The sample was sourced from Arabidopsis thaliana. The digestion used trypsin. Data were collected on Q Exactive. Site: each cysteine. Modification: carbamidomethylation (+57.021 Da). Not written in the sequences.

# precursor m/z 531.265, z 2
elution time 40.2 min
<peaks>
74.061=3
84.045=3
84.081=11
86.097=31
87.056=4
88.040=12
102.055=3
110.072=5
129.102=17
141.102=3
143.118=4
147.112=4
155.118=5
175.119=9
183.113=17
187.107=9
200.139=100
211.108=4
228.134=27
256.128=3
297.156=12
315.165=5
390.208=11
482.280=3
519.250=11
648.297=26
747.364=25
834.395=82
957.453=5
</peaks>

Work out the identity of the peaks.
{"84.045": "imm E-H2O", "86.097": "imm L/I", "87.056": "a1", "102.055": "imm E", "175.119": "y1", "187.107": "internal SV", "200.139": "a2", "211.108": "b2-NH3", "228.134": "b2", "297.156": "b3-H2O", "315.165": "b3", "390.208": "y3", "519.250": "y4", "648.297": "y5", "747.364": "y6", "834.395": "y7"}

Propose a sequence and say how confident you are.
NLSVEESQR (0.99)

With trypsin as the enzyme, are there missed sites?
No missed sites.

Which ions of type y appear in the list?
y1, y3, y4, y5, y6 and y7.

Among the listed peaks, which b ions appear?
b2 and b3.